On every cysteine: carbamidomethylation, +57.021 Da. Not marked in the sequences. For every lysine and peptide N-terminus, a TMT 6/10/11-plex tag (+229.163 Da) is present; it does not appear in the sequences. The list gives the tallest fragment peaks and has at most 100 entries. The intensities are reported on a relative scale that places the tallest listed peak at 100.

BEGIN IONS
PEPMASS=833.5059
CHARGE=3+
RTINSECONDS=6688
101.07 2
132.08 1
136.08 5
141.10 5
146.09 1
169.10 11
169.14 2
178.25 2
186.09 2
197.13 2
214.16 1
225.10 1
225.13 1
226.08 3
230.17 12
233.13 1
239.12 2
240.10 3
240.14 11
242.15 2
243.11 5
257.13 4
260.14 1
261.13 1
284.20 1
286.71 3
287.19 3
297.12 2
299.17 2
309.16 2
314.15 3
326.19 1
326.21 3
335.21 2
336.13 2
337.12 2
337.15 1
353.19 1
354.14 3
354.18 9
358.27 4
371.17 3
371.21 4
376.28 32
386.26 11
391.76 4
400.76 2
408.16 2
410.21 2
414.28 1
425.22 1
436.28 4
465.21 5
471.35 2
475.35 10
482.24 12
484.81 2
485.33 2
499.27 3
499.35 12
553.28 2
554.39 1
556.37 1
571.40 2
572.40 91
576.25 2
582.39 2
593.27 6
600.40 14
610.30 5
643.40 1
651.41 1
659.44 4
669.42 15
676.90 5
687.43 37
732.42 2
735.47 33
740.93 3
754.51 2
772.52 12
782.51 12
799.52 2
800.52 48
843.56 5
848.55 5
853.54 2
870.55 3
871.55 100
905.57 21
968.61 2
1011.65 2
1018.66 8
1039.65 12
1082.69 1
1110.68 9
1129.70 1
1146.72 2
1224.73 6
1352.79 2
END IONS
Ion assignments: Imm-Q = 101.07, Imm-Y = 136.08, internal AP-CO = 141.10, internal AP = 169.10, internal PV-CO = 169.14, internal AN = 186.09, internal PV = 197.13, internal QL-CO = 214.16, whole tag = 230.17, internal YP-CO = 233.13, internal APA = 240.14, internal QL = 242.15, internal NQ = 243.11, internal QQ = 257.13, internal YP = 261.13, internal LGL = 284.20, y(3) 2+ = 286.71, b(1) = 287.19, internal QLG = 299.17, internal ANQ = 314.15, internal PAAN = 354.18, a(2) = 358.27, internal NQQ = 371.17, y(1) = 376.28, b(2) = 386.26, a(3) = 471.35, y(2) = 475.35, internal PAANQ = 482.24, b(3) = 499.35, y(3)-H2O = 554.39, y(3) = 572.40, b(4)-H2O = 582.39, b(4) = 600.40, internal PAANQQ = 610.30, a(5) = 659.44, b(5)-H2O = 669.42, b(5) = 687.43, y(4) = 735.47, a(6) = 772.52, b(6)-H2O = 782.51, b(6) = 800.52, a(7) = 843.56, y(5) = 848.55, b(7)-H2O = 853.54, b(7) = 871.55, y(6) = 905.57, b(8) = 968.61, a(9) = 1011.65, y(7) = 1018.66, b(9) = 1039.65, a(10) = 1082.69, b(10) = 1110.68, y(8)-NH3 = 1129.70, y(8) = 1146.72, b(11) = 1224.73, b(12) = 1352.79
Proposed sequence: GVLTSLAPAANQQLGLYPVK
Estimated confidence: 99%
Formula: C109[13C]8H194N26[15N]2O31 | Calculated monoisotopic mass: 2497.4674 Da | Mass error: +11.4 ppm | Explained intensity: 86% | Backbone bonds with an ion: 19 of 19 | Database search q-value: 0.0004 | Taxon: Desulfitobacterium hafniense | Measured neutral mass: 2497.496 Da | Order not fixed by the main ion series: none

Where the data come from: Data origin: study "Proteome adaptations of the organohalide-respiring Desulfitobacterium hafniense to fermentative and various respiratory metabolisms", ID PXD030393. The sample analysed here came from Desulfitobacterium hafniense DCB-2. Recorded for this sample: strain: DCB-2; material: cells; extract: OFF-Gel peptide fraction; fraction: 12. The protein sample was treated with trypsin for digestion. The mass spectrometer used was Orbitrap Fusion Lumos, with HCD as the fragmentation method.